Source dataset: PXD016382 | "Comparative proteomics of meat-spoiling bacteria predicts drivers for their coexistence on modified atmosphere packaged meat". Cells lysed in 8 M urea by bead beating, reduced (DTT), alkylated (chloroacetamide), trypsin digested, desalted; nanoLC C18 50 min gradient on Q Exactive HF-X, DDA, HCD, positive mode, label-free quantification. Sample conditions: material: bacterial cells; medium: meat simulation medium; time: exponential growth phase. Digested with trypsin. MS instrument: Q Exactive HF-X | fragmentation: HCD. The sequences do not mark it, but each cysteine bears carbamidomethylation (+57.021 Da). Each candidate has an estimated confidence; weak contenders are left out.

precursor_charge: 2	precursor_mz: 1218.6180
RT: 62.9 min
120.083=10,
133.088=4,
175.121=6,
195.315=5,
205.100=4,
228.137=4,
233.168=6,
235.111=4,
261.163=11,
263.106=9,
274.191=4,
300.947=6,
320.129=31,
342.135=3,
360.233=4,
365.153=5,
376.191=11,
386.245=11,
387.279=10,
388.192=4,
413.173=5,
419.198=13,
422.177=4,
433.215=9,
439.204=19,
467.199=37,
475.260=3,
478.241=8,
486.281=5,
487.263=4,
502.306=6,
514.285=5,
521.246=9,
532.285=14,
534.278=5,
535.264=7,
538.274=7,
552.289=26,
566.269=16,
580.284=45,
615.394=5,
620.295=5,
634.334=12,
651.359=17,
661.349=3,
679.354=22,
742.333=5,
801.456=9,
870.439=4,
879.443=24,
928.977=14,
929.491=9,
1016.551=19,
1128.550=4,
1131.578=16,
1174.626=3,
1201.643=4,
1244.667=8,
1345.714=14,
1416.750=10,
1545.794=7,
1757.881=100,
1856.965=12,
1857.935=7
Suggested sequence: GFDFIVPDEATLDSQGELDIVR (near certain)
Modified residues: none
Formula: C108H166N26O38
Calculated monoisotopic mass: 2435.1856 Da
Bonds covered: 17 of 21
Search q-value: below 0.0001
From protein: Ribosome hibernation promoting factor (raiA, A0A2R7ZYR9)
Taxon: Carnobacterium divergens
Neutral mass: 2435.221 Da
Assignments: {"175.121": "y1+", "274.191": "y2+", "387.279": "y3+", "502.306": "y4+", "615.394": "y5+", "801.456": "y7+", "1016.551": "y9+", "1131.578": "y10+", "1244.667": "y11+", "1345.714": "y12+", "1416.750": "y13+", "1545.794": "y14+", "1757.881": "y16+", "879.443": "y16++", "1856.965": "y17+", "928.977": "y17++", "205.100": "b2+", "320.129": "b3+", "467.199": "b4+", "580.284": "b5+", "679.354": "b6+", "870.439": "y16-H2O++", "661.349": "b6-H2O+", "439.204": "a4+", "552.289": "a5+", "651.359": "a6+", "233.168": "int. FI-CO", "235.111": "int. FD-CO", "261.163": "int. FI", "263.106": "int. FD", "342.135": "int. PDE", "360.233": "int. FIV", "376.191": "int. DFI", "413.173": "int. PDEA", "475.260": "int. DFIV", "120.083": "F immonium"}